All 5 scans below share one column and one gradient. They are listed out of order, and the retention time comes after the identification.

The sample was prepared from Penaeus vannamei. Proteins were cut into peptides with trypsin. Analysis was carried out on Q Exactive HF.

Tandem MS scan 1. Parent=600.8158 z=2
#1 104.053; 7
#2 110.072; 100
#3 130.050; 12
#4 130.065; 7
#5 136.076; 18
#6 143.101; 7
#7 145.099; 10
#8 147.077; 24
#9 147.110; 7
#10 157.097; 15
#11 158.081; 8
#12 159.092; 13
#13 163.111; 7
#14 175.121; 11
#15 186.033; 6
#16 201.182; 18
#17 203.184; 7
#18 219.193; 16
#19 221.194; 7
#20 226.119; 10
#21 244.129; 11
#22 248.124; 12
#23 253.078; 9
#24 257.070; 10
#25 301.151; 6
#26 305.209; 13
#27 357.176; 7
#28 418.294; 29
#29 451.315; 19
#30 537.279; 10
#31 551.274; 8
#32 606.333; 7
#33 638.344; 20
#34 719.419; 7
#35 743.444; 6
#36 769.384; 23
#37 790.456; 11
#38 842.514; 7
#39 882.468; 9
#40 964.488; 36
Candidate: [iTRAQ8plex]-GFEMIATQ 99%
Assignments: 104.053 is imm(M); 130.050 is y1-NH3; 147.077 is y1; 248.124 is y2; 301.151 is y3-H2O; 638.344 is b3; 769.384 is b4; 882.468 is b5
Elution time: 43.9 minutes

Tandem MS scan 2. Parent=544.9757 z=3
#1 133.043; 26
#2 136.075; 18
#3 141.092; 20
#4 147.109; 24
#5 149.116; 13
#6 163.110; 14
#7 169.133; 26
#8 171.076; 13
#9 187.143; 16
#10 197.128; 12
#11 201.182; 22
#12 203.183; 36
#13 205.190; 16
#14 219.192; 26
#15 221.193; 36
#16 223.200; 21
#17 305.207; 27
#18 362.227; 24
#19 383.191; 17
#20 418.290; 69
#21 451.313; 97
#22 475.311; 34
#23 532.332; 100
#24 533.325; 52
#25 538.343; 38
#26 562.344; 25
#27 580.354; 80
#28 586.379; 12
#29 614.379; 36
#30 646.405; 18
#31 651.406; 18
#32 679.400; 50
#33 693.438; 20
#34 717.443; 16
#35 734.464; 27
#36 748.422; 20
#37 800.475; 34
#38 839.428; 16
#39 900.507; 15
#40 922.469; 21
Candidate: [iTRAQ8plex]-GLGFC[Carbamidomethyl]TLEK[iTRAQ8plex] 99%
Assignments: 133.043 is imm(C(cam)); 305.207 is tag ion; 362.227 is b1; 451.313 is y1; 475.311 is b2; 532.332 is b3; 562.344 is y2-H2O; 580.354 is y2; 651.406 is a4; 679.400 is b4; 693.438 is y3; 839.428 is b5; 922.469 is b6-H2O
Elution time: 39.8 minutes

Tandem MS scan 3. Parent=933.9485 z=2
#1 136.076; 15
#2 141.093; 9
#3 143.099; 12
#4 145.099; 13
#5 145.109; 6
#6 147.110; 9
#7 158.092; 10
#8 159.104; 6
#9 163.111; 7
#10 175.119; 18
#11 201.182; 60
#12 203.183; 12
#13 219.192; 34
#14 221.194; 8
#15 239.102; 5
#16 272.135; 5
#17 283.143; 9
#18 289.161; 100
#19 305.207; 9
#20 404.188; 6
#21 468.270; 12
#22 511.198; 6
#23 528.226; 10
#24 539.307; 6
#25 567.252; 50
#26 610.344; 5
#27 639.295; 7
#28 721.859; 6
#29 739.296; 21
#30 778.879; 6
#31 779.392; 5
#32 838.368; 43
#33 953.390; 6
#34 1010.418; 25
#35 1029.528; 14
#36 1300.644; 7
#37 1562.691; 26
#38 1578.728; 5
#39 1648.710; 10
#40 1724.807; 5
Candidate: YFNK[iTRAQ8plex]GDVGDYDGGR 99%
Assignments: 136.076 is imm(Y); 158.092 is y1-NH3; 175.119 is y1; 272.135 is y3-NH3; 283.143 is a2; 289.161 is y3; 404.188 is y4; 567.252 is y5; 721.859 is y11^2+; 739.296 is y7; 778.879 is y12^2+; 838.368 is y8; 953.390 is y9; 1010.418 is y10; 1029.528 is b6; 1300.644 is b9; 1578.728 is b11
Elution time: 29.4 minutes

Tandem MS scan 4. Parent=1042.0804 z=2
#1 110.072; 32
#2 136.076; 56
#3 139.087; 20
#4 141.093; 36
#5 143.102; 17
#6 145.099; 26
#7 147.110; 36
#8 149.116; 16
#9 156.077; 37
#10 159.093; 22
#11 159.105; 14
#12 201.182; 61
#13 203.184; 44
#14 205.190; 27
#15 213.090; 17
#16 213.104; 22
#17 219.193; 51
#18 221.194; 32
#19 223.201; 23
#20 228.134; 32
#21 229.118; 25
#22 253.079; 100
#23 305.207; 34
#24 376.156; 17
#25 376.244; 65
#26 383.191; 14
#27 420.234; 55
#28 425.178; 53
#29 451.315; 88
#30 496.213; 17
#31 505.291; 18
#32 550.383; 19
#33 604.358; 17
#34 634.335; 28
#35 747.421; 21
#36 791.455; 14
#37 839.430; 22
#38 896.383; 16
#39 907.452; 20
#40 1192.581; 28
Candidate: [iTRAQ8plex]-AEELC[Carbamidomethyl]IGDIVEVK[iTRAQ8plex] 99%
Assignments: 376.244 is b1; 451.315 is y1; 505.291 is b2; 550.383 is y2; 634.335 is b3; 747.421 is b4; 907.452 is b5; 1192.581 is b8
Elution time: 49.8 minutes

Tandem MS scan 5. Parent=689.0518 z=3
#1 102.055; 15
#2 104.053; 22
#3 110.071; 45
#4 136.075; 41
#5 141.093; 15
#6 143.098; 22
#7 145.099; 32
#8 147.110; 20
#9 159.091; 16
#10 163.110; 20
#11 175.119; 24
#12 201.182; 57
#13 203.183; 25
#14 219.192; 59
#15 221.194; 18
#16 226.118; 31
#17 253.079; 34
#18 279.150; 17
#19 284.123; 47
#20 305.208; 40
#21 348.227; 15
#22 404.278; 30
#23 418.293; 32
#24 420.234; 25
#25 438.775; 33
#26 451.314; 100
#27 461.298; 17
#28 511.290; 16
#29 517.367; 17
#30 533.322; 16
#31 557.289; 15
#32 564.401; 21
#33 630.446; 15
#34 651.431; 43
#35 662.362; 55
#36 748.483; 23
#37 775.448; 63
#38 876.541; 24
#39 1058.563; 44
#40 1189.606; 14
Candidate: [iTRAQ8plex]-VEELPADMPQSLK[iTRAQ8plex] 99%
Assignments: 102.055 is imm(E); 104.053 is imm(M); 284.123 is int PAD; 404.278 is b1; 438.775 is y5^2+; 451.314 is y1; 533.322 is b2; 564.401 is y2; 651.431 is y3; 662.362 is b3; 775.448 is b4; 876.541 is y5; 1058.563 is b7; 1189.606 is b8
Elution time: 44.0 minutes